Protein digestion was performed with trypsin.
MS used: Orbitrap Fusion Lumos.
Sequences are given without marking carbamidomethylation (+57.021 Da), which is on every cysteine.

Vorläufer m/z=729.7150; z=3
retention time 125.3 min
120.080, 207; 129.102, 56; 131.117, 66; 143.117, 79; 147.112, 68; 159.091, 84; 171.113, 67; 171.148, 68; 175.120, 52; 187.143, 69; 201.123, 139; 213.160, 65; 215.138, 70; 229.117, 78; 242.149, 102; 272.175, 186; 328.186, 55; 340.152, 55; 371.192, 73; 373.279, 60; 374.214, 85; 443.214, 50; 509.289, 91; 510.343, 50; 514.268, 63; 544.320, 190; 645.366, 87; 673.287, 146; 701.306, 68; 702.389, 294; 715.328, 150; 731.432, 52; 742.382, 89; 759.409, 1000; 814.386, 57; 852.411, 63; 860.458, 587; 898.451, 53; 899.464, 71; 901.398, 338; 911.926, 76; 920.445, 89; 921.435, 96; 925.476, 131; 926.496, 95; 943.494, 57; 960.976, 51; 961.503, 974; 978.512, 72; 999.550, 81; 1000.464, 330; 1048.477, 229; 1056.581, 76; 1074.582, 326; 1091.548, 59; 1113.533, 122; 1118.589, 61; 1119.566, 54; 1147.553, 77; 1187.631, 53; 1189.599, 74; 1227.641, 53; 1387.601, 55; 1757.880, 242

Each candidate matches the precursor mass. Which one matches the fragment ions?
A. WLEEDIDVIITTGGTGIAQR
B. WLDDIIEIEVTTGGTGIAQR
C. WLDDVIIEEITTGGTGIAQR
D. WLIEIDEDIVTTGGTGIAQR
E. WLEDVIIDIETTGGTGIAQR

Answer: A
b and y ions matched in the spectrum: 13 for A, 9 for B, 11 for C, 9 for D and 8 for E.

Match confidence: secure, 99%
Peak assignments: 143.12 = internal-GI-28; 159.09 = imm. W; 171.11 = internal-GI; 175.12 = y1; 187.14 = internal-IT-28; 201.12 = internal-DI-28; 213.16 = internal-VI; 215.14 = internal-IT; 229.12 = internal-DI; 242.15 = internal-GIA; 272.18 = a2; 328.19 = internal-IDV; 374.21 = y3; 443.21 = internal-DIDV; 544.32 = y5; 645.37 = y6; 673.29 = b5; 702.39 = y7; 742.38 = y8-17; 759.41 = y8; 860.46 = y9; 901.40 = b7; 943.49 = y10-18; 961.50 = y10; 1000.46 = b8; 1056.58 = y11-18; 1074.58 = y11; 1113.53 = b9